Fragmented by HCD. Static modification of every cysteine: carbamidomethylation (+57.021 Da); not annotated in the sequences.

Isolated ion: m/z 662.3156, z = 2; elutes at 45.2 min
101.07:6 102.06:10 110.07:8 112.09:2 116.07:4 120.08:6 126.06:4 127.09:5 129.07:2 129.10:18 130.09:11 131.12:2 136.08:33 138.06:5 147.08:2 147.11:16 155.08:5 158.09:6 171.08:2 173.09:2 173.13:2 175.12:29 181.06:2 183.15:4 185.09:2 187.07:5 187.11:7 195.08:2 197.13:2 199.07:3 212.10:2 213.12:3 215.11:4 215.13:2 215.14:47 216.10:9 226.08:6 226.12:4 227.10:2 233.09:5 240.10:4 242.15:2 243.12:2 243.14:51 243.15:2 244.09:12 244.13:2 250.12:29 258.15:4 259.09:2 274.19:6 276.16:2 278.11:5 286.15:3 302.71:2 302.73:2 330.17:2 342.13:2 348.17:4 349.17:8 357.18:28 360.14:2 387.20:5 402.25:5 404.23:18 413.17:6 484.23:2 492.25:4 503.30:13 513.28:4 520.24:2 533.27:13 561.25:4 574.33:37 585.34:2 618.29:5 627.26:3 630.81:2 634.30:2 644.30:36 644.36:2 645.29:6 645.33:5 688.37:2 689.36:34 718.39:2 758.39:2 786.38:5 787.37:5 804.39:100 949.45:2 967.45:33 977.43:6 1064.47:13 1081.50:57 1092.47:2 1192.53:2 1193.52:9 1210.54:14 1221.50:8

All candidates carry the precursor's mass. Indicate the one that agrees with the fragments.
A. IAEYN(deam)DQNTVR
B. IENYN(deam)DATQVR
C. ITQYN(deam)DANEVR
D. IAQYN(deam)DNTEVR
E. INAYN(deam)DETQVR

B; IENYN(deam)DATQVR. Matched b and y ions: 3 for A, 14 for B, 4 for C, 3 for D and 5 for E.

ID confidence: 0.99
Peak annotations: 175.12: y1, 274.19: y2, 402.25: y3, 503.30: y4, 574.33: y5, 689.36: y6, 804.39: y7, 967.45: y8, 484.23: y8 2+, 1081.50: y9, 1210.54: y10, 243.14: b2, 357.18: b3, 520.24: b4, 158.09: y1-NH3, 786.38: y7-H2O, 787.37: y7-NH3, 949.45: y8-H2O, 1064.47: y9-NH3, 1192.53: y10-H2O, 1193.52: y10-NH3, 215.14: a2, 492.25: a4, 155.08: int. AT-H2O, 173.09: int. AT, 187.07: int. DA, 216.10: int. EN-CO, 226.08: int. EN-H2O, 244.09: int. EN, 250.12: int. NY-CO, 278.11: int. NY, 101.07: immonium Q, 102.06: immonium E, 112.09: immonium R-NH3, 136.08: immonium Y